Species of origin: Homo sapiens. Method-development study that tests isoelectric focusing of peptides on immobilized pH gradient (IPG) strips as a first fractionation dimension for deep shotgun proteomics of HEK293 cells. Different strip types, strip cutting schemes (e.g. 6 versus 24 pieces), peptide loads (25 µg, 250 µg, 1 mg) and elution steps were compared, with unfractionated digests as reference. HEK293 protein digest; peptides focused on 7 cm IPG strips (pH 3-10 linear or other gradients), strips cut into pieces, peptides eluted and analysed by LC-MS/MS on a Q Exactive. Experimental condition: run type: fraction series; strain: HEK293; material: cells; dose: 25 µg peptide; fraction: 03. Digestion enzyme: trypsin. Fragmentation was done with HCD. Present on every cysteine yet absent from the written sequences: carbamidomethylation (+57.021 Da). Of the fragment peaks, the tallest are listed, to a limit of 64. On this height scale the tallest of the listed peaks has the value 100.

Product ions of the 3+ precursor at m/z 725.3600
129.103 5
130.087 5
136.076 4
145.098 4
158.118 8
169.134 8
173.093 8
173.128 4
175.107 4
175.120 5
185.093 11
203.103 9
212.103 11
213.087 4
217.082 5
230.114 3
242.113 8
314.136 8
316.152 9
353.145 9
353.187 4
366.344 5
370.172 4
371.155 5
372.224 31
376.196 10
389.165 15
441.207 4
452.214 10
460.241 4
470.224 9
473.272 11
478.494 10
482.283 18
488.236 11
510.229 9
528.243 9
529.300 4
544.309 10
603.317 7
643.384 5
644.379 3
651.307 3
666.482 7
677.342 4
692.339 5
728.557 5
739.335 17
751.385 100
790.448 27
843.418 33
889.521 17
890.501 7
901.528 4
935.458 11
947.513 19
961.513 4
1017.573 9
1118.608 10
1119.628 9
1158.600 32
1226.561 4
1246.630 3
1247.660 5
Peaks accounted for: y1 +R 175.120; y4 +GLH 482.283; y7 +PGD 751.385; y7^2 376.196; y9 +PV 947.513; y11 +PN 1158.600; y17^2 843.418; b2 +AT 173.093; b4 +SE 389.165; b5 +V 488.236; b13 1226.561; b3-H2O 242.113; b4-H2O 371.155; b5-H2O 470.224; a2 145.098; a5 460.241; int(SP) 185.093; int(PN) 212.103; int(SE) 217.082; int(SEV) 316.152; int(PGSQ) 370.172; int(PGSQA) 441.207; int(PGSQAS) 528.243
Rank 1: ATSEVPGSQASPNPVPGDGLHR picked at isotope +1, 90%
Mods: none | Molecular formula: C91H145N29O33 | Source protein: Target of EGR1 protein 1 (TOE1, Q96GM8) | Position in protein: 418-439 | Species: Homo sapiens | Neutral mass: 2173.058 Da (M+1 peak) | Order not fixed by the main ion series: A1-T2, S3-E4, P6-S11, P12-N13, P14-V15, P16-D18, G19-H21